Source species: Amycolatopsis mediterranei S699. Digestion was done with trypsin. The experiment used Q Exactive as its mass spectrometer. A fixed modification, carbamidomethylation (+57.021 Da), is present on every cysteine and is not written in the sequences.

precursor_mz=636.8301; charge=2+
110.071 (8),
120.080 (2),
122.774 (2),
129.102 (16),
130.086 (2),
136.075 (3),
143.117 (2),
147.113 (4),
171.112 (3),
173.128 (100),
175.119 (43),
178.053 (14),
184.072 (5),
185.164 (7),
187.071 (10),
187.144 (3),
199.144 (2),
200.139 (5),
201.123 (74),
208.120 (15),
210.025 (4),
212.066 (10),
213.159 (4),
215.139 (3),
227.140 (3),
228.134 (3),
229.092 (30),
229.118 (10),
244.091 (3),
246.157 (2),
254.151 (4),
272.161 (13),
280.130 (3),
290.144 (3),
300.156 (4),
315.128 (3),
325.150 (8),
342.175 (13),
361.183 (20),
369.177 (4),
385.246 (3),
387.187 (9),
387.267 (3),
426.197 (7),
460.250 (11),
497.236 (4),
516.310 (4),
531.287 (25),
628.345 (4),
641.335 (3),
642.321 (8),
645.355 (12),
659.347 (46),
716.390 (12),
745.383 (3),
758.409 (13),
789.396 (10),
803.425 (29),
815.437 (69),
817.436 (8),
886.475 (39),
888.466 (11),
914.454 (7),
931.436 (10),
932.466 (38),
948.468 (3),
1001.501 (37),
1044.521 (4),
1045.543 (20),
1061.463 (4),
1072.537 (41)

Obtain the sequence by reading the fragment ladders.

Precursor m/z 636.8301 at 2+ works out to 1271.646 Da neutral mass.

In the y series, reading runs from the C-terminus and begins at water plus a proton (19.018):
y1 175.119: +156.101 = R
y2 290.144: +115.025 = D
y3 361.183: +71.039 = A
y4 460.250: +99.067 = V
y5 531.287: +71.037 = A
y6 659.347: +128.060 = Q
y7 758.409: +99.062 = V
y8 815.437: +57.028 = G
y9 886.475: +71.038 = A
y10 1001.501: +115.026 = D
y11 1072.537: +71.036 = A
The gap from the last y ion to the whole peptide (MH+) is 200.12, which corresponds to a gap (could be L/I + S, or T + V, in either order)

Take a proton (1.007) as the start and read the b series from the N-terminus:
b2 201.123: +200.116 = a gap (could be L/I + S, or T + V, in either order)
b3 272.161: +71.038 = A
b4 387.187: +115.026 = D

Reading, N- to C-terminus: (200.116 Da)ADAGVQAVADR (unresolved stretches are given as masses).

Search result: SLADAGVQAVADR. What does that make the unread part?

200.116: SL, 200.116 by calculation
Total: 1271.647 Da calculated, 1271.646 Da from the precursor.

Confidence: very high
Identified fragments: int AV-CO = 143.117, int AV = 171.112, a2+ = 173.128, y1+ = 175.119, int AD = 187.071, int VQ-CO = 200.139, b2+ = 201.123, int VQ = 228.134, int DAG = 244.091, b3-H2O+ = 254.151, b3+ = 272.161, y2+ = 290.144, int LAD = 300.156, int ADAG = 315.128, y3+ = 361.183, b4-H2O+ = 369.177, b4+ = 387.187, y4+ = 460.250, b6-H2O+ = 497.236, y5+ = 531.287, y6-H2O+ = 641.335, y6-NH3+ = 642.321, y6+ = 659.347, y7+ = 758.409, y8+ = 815.437, y9+ = 886.475, y10+ = 1001.501, y11+ = 1072.537
Further peaks fit a co-eluting peptide: NNLESAEEIVR (2+), giving b2+ = 229.092, b3+ = 342.175, y4+ = 516.310, y5+ = 645.355, y6+ = 716.390, y7+ = 803.425, y8+ = 932.466